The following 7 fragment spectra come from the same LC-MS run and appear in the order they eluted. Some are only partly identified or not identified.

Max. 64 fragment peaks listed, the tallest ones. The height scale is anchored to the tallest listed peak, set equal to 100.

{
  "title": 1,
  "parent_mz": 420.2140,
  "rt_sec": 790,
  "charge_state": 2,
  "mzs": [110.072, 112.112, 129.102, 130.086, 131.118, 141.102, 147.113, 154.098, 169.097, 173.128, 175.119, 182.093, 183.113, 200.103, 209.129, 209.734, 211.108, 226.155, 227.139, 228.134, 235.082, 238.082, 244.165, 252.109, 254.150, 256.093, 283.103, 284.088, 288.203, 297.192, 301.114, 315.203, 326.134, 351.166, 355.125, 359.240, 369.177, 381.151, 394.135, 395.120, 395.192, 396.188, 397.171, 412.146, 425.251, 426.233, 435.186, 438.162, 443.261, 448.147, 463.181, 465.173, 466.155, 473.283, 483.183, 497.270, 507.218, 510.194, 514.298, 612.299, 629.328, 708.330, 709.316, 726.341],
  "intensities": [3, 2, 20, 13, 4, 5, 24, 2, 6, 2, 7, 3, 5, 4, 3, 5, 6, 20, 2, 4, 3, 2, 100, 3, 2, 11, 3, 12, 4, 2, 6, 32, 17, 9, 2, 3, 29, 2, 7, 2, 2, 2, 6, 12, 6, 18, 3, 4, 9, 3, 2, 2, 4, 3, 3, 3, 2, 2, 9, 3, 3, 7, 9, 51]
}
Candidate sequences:
- LN[-17.0265]DAQAPK (prob. 0.65)
Annotation:
y2: 244.17
y7: 726.34
y3: 315.20
a4: 369.18
y1: 147.11
y2-H2O: 226.16
y1-H2O: 129.10
y4-NH3: 426.23
b3: 326.13
y1-NH3: 130.09
internal N[-17.0265]DAQ: 412.15
internal N[-17.0265]DA: 284.09
y4: 443.26
y5: 514.30
y7-NH3: 709.32
y7-H2O: 708.33
b4: 397.17
internal AP: 169.10
y4-H2O: 425.25
b2: 211.11
internal AP-CO: 141.10
a2: 183.11
internal AQ: 200.10
y6: 629.33
y6-NH3: 612.30
y5-NH3: 497.27
b5-H2O: 507.22
y2-NH3: 227.14
y3-H2O: 297.19

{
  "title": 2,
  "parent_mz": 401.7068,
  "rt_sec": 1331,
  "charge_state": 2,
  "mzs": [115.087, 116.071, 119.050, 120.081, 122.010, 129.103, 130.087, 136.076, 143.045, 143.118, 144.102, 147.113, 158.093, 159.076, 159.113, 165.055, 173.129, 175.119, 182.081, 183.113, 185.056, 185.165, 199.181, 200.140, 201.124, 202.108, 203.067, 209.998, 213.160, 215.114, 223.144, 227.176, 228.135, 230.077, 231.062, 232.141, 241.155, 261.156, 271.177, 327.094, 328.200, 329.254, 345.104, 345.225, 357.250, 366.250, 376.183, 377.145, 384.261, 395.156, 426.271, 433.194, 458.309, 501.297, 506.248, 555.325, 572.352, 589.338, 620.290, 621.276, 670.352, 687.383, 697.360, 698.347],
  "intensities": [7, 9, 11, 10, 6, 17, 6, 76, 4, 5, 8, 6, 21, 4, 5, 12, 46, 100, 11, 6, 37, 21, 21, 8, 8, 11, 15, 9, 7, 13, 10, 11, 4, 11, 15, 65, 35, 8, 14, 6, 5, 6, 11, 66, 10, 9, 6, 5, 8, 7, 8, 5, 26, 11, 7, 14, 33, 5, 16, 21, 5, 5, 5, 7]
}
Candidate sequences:
- DN[+0.9840]NLLGR (prob. 0.99)
Modified residues: deamidation on N2
Formula: C32H55N11O13
Share of listed intensity explained: 40%
Annotation:
y1: 175.12
y3: 345.23
y2: 232.14
y5: 572.35
y4: 458.31
y1-NH3: 158.09
a2: 203.07
b2: 231.06
y5-NH3: 555.33
y2-NH3: 215.11
b3: 345.10
b3-H2O: 327.09
y3-NH3: 328.20
y6-NH3: 670.35
y6: 687.38

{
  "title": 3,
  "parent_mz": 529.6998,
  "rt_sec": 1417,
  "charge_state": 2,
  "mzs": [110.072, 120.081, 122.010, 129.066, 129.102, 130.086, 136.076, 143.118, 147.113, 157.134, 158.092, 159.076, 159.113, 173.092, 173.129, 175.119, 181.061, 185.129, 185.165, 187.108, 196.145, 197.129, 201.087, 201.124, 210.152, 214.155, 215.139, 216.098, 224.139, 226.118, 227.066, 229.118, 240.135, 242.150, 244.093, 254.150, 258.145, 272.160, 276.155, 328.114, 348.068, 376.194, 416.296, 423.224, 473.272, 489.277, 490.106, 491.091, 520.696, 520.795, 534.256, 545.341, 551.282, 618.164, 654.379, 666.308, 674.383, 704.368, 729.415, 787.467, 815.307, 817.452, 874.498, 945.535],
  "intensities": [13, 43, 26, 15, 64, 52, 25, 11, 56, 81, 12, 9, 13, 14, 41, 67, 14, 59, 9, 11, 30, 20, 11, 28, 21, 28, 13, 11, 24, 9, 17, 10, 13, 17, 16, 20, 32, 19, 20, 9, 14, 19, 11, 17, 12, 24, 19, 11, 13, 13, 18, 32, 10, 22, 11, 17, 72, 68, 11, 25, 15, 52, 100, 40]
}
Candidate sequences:
- QN[+0.9840]C[+45.9877]DQFEK (prob. 0.90)
- Q[+0.9840]NC[+45.9877]DQFEK (prob. 0.05)
The peaks do not settle the modification site.
Modified residues: deamidation on N2 and methylthio (MMTS) blocking on C3
Formula: C42H63N11O17S2
Share of listed intensity explained: 27%
Source protein: Albumin (ALB, P02769)
Annotation (first sequence):
y1-H2O: 129.10
y1: 147.11
y1-NH3: 130.09
immonium F: 120.08
y2-H2O: 258.15
b5-H2O: 618.16
y2: 276.16
b4-H2O: 490.11
y4-NH3: 534.26
y3: 423.22
b2-NH3: 227.07
y5: 666.31
b2: 244.09
y6: 815.31
precursor-H2O++: 520.70
b4-NH3: 491.09
a2: 216.10
y4: 551.28

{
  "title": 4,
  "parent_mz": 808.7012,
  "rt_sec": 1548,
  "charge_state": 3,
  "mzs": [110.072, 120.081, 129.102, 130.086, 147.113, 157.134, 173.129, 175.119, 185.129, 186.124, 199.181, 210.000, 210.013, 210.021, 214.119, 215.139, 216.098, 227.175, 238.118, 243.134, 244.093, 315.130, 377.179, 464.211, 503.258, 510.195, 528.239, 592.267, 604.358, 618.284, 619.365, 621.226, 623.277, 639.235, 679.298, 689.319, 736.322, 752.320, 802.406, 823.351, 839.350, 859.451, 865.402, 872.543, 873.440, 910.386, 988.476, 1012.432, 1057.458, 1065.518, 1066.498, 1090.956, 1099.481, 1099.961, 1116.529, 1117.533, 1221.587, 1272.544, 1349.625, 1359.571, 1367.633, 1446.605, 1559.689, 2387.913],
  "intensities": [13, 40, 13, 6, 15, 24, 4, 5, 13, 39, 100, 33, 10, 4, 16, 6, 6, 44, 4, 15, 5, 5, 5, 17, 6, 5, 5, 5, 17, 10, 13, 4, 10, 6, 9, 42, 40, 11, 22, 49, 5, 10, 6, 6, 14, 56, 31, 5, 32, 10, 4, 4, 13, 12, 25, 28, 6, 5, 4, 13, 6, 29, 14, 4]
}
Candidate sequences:
- LLEGEDAHLSSSQFSSGSQSSRD (prob. 0.99)
Modified residues: none
Formula: C98H154N30O42
Share of listed intensity explained: 51%
Source protein: Keratin, type I cytoskeletal 14 (KRT14, P02533)
Annotation:
a2: 199.18
y9: 910.39
y8: 823.35
b2: 227.18
immonium F: 120.08
y7: 736.32
y10: 1057.46
y14: 1446.61
y4: 464.21
internal LE: 243.13
y15: 1559.69
immonium H: 110.07
y13: 1359.57
b10: 1065.52
y6: 679.30
b13: 1367.63
b8: 865.40
internal LE-CO: 215.14
internal SQ: 216.10
b12-H2O: 1221.59
y3: 377.18
y12: 1272.54
y5: 592.27
b13-H2O: 1349.63
y21-NH3++: 1090.96

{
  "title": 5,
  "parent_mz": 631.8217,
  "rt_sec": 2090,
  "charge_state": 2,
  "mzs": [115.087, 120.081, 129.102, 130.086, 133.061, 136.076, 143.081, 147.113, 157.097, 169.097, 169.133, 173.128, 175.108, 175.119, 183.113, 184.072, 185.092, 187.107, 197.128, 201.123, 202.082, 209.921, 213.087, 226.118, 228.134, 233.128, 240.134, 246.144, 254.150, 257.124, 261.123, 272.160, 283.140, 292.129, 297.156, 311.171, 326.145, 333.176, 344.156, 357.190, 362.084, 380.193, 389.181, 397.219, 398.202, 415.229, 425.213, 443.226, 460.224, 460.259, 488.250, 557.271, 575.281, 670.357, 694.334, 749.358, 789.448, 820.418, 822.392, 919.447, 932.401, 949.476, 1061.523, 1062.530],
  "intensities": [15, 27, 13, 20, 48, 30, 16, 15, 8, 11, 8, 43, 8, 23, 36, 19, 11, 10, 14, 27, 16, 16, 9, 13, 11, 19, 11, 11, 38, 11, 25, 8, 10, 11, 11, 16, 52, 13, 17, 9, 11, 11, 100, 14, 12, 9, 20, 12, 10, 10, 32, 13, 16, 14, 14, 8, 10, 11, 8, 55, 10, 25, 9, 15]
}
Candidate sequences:
- VTAAPQSVC[+45.9877]ALR selected as M+1 (prob. 0.99)
Modified residues: methylthio (MMTS) blocking on C9
Formula: C52H92N16O16S2
Share of listed intensity explained: 26%
Source protein: Alpha-2-macroglobulin (A2M, P01023)
Annotation:
y8: 919.45
a2: 173.13
b3-H2O: 254.15
b2-H2O: 183.11
b2: 201.12
y1: 175.12
y10 M+1: 1062.53
y6: 694.33
internal AAP: 240.13
internal APQ: 297.16
y8++: 460.22
y10: 1061.52
y7: 822.39
b3: 272.16

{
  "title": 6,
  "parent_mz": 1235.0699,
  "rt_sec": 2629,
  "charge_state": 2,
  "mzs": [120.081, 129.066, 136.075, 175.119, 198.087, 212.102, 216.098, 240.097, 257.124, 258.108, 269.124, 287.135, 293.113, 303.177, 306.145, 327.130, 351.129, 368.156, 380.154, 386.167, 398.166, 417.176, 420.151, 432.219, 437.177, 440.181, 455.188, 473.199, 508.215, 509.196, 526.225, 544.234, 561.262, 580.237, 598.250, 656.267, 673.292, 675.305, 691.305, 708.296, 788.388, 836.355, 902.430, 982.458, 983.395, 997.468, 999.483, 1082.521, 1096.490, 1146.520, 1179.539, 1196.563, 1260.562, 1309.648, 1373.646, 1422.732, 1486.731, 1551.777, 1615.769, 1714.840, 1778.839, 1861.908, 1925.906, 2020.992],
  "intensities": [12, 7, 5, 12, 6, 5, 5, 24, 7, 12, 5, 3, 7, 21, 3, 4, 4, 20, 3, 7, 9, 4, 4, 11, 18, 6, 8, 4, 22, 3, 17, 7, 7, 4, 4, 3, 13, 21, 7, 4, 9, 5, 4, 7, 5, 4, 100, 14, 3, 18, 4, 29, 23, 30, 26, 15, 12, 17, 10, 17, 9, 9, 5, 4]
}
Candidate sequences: no confident match

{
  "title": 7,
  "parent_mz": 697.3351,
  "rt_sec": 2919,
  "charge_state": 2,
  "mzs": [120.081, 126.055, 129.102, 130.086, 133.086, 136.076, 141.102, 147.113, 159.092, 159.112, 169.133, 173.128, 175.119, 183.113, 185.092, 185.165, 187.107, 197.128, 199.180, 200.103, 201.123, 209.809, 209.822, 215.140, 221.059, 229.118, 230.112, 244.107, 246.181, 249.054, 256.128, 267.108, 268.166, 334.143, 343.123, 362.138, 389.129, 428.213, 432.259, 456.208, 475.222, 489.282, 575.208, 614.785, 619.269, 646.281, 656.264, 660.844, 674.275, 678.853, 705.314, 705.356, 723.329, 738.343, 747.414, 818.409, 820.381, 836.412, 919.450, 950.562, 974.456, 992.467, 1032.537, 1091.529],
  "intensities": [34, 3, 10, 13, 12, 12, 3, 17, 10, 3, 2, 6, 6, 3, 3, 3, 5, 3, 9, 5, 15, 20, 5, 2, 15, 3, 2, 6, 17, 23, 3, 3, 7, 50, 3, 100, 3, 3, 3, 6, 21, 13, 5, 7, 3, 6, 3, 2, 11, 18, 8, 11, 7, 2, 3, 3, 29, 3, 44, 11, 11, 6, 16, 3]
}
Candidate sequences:
- C[+47.9847]PLLVDSEGWVK (prob. 0.85)
Modified residues: trioxidation on C1
Formula: C61H96N14O21S
Share of listed intensity explained: 57%
Source protein: Polymeric immunoglobulin receptor (PIGR, P01833)
Annotation:
b3: 362.14
a3: 334.14
y8: 919.45
y7: 820.38
b2: 249.05
b4: 475.22
y2: 246.18
y1: 147.11
y9: 1032.54
a2: 221.06
y4: 489.28
y1-NH3: 130.09
y6: 705.36
y1-H2O: 129.10
immonium W: 159.09
internal GW: 244.11
internal DSEG: 389.13
y3: 432.26

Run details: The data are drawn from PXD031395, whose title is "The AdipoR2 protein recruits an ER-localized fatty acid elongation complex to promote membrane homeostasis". Organisms in this study: Caenorhabditis elegans and Homo sapiens. Anti-HA co-immunoprecipitation proteomics to find interaction partners of the membrane fluidity regulators AdipoR2 (HA-tagged, stably expressed in HEK293 cells, with or without palmitic acid) and its C. elegans homolog PAQR-2 (endogenously HA-tagged). Tagged samples were compared with untagged controls in two independent rounds per organism. Recorded for this sample: strain: HEK293; material: cells; extract: anti-HA immunoprecipitate; method: Q Exactive HF, HCD. Digestion: trypsin. The data were collected using HCD fragmentation.